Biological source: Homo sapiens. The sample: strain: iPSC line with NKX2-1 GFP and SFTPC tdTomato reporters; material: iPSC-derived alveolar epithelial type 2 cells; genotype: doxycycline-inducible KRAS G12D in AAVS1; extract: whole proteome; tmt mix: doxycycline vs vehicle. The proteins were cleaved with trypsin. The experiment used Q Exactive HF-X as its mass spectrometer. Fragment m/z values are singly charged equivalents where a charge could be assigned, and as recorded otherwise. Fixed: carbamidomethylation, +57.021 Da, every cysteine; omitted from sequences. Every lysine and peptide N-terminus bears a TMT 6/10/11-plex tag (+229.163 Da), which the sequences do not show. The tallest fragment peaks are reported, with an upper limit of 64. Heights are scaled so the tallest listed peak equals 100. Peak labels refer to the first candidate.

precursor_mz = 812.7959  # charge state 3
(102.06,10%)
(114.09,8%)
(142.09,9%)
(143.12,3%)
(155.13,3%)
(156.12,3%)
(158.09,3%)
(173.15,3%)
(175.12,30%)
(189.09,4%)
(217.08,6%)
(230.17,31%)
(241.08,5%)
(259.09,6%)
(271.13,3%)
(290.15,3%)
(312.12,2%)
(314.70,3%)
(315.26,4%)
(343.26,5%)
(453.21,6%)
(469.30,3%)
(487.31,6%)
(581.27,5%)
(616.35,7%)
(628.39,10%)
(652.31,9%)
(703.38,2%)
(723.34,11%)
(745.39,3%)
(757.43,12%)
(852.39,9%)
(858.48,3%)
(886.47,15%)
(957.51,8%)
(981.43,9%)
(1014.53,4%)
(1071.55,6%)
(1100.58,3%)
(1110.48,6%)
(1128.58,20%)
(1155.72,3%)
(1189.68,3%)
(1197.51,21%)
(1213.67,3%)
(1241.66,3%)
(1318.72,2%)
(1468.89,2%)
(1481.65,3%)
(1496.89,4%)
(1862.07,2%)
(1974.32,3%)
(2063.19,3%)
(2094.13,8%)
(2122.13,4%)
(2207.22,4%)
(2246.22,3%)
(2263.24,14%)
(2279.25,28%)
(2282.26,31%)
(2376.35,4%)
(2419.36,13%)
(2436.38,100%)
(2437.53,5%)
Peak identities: {"175.12": "y1", "703.38": "y6", "1189.68": "y8", "1318.72": "y9", "2094.13": "y14", "343.26": "b1", "1862.07": "b10", "158.09": "y1-NH3", "315.26": "a1", "2436.38": "p", "102.06": "immonium E", "230.17": "whole tag"}
Possible peptides:
#1 ISAMKEEKEQLSAER	highly likely
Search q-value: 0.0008 | Taxon: Homo sapiens | Observed mass: 2435.366 Da | Residues the ladder does not order: S2-E6, K8-E9, L11-E14